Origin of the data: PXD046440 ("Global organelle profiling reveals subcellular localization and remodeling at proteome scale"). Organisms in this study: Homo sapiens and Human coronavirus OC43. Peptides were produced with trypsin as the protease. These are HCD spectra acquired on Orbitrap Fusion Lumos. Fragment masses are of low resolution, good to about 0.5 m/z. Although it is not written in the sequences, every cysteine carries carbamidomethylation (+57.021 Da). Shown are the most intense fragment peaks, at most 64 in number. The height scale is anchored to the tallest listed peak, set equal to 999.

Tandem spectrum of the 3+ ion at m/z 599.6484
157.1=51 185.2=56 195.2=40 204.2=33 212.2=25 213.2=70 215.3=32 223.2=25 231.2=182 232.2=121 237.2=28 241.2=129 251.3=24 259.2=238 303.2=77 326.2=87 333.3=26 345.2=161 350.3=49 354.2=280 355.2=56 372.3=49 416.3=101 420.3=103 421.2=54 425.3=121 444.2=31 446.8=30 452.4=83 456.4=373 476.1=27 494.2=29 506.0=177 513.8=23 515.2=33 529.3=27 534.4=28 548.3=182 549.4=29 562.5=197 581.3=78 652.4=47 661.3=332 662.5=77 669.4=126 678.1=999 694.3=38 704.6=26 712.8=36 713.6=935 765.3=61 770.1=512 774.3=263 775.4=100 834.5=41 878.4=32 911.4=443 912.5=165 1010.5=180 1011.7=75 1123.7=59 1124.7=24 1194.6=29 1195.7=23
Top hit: EELACALVHILQSTGR [99%]
PTMs: only the fixed ones
Formula: C76H129N23O25S
Theoretical neutral mass: 1795.9251 Da
Error: -0.9 ppm
Cleavages seen: 13 of 15
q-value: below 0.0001
Protein match: Ras GTPase-activating protein nGAP (RASAL2, Q9UJF2)
Species: Homo sapiens
Precursor neutral mass: 1795.923 Da
Order not shown by the fragments: H9-I10, G15-R16
Peak labels: y1-H2O (157.1), a2 (231.2), y2 (232.2), b2 (259.2), y3 (333.3), b3-H2O (354.2), b3-H2O isotope (355.2), b3 (372.3), y4 (420.3), y12^3+ (452.4), y8^2+ (456.4), y9^2+ (506.0), y5 (548.3), y5 isotope (549.4), y10^2+ (562.5), y6 (661.3), y6 isotope (662.5), y12^2+ (678.1), y13^2+ (713.6), y14^2+ (770.1), y7 or b14-H2O^2+ (774.3), y15^2+ (834.5), y8 (911.4), y8 isotope (912.5), y9 (1010.5), y9 isotope (1011.7), y10 (1123.7), y10 isotope (1124.7), y11 (1194.6), y11 isotope (1195.7)